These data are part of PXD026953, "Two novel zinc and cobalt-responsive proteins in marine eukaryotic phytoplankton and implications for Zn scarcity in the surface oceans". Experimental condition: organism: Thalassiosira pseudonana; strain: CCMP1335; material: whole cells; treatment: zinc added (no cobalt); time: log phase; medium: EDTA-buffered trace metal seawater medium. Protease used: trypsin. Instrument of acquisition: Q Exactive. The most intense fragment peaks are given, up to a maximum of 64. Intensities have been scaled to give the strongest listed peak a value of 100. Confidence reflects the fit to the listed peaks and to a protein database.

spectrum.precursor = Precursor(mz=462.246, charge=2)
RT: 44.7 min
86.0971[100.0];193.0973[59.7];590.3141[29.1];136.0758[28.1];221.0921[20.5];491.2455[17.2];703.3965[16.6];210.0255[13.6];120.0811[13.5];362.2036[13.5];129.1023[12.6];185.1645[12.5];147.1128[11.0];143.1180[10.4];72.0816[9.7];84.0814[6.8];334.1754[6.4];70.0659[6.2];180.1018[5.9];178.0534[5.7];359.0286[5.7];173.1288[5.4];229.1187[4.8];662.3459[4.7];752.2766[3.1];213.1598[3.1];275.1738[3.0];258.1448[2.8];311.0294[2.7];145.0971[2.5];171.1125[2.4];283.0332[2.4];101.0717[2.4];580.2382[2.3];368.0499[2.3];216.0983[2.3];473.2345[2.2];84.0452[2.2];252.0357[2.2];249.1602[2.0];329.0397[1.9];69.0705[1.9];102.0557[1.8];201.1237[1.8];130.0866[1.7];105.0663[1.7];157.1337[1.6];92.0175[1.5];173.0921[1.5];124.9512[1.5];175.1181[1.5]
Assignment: GYIVESQK
Reliability: 99%
Alternatives: nothing close
Mods: none; Matched intensity: 78%; Cleavages seen: 6 of 7; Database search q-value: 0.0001; From protein: Uncharacterized protein (THAPSDRAFT_20603, B8BSY9); Position in protein: 119-126; Measured neutral mass: 922.477 Da
Ion assignments:
86.0971  imm(L/I)
193.0973  a2
590.3141  y5
136.0758  imm(Y)
221.0921  b2
491.2455  y4
703.3965  y6
362.2036  y3
129.1023  y1-H2O
185.1645  internal-IV-CO
147.1128  y1
72.0816  imm(V)
84.0814  imm(K-NH3)
334.1754  b3
229.1187  internal-VE
213.1598  internal-IV
275.1738  y2
258.1448  y2-NH3
101.0717  imm(Q)
216.0983  internal-SQ
473.2345  y4-H2O
84.0452  imm(E-H2O)
102.0557  imm(E)
201.1237  internal-VE-CO
130.0866  y1-NH3